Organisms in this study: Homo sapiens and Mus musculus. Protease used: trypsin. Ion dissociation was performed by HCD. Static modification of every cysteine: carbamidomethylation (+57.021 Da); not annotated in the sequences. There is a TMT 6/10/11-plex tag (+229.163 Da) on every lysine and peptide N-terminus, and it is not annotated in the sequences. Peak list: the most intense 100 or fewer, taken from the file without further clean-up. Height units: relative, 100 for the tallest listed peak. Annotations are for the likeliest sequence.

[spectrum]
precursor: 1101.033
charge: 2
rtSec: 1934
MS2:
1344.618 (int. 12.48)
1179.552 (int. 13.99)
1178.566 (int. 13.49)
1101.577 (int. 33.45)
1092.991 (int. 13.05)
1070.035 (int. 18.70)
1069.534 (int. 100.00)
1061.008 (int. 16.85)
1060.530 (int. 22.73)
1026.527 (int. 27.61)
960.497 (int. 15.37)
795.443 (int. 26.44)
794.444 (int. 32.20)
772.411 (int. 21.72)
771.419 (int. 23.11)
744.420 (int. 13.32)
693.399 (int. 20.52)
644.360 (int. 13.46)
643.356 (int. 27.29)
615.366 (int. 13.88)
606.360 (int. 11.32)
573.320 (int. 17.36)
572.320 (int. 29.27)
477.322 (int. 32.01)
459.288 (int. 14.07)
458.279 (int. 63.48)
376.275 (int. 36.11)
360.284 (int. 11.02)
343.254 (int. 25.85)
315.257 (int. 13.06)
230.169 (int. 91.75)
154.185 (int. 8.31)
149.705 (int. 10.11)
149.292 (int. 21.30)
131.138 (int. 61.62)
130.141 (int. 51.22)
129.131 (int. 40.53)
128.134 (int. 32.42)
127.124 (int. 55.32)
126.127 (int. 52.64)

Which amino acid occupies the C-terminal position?
Lysine (K).

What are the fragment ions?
[(376.28, "y1"), (477.32, "y2"), (606.36, "y3"), (693.40, "y4"), (794.44, "y5"), (343.25, "b1"), (458.28, "b2"), (572.32, "b3"), (643.36, "b4"), (771.42, "b5"), (1178.57, "y9-CH4SO"), (315.26, "a1"), (615.37, "a4"), (230.17, "tag ion"), (126.13, "tag reporter"), (127.12, "tag reporter"), (128.13, "tag reporter"), (129.13, "tag reporter"), (130.14, "tag reporter"), (131.14, "tag reporter"), (573.32, "b3 M+1"), (644.36, "b4 M+1"), (795.44, "y5 M+1")]

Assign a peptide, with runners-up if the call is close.
LDNAQTSGM(+15.99)EDTSETK (secure)

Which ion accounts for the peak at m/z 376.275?
m/z 376.275: y1, the last residue (K), charge 1+.

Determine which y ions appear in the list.
y1, y2, y3, y4 and y5.